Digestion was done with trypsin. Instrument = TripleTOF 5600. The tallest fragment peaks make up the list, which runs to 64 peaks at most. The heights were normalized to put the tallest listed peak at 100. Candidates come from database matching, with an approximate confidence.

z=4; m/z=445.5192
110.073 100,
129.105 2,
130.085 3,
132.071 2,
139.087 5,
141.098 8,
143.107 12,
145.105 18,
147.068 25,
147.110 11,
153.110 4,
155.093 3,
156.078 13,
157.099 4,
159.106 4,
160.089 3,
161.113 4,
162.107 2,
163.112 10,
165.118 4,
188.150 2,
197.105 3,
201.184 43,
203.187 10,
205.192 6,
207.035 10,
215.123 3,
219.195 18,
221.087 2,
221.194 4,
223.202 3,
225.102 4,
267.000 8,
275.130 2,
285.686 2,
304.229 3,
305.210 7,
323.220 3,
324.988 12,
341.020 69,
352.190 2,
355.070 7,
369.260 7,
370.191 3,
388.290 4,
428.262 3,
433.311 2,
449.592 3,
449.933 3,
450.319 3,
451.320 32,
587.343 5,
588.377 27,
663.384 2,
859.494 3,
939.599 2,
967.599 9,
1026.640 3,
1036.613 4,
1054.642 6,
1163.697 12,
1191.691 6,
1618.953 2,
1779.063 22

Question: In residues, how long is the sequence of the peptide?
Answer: Number of residues: 7.

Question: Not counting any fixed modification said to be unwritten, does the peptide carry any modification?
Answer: Yes: an iTRAQ 8-plex tag on the N-terminus, an iTRAQ 8-plex tag on K1 and an iTRAQ 8-plex tag on K7.

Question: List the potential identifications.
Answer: [+304.2054]-K[+304.2054]TESHHK[+304.2054]
Reliability: 0.99

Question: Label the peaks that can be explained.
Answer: y1 = 451.320, y2 = 588.377, b1²⁺ = 369.260, b3 = 967.599, b4 = 1054.642, b5 = 1191.691, b4-H2O = 1036.613, b5-H2O²⁺ = 587.343, a3 = 939.599, a4 = 1026.640, a5 = 1163.697, precursor = 1779.063, imm H = 110.073, whole tag = 305.210

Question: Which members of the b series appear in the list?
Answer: b1, b3, b4 and b5.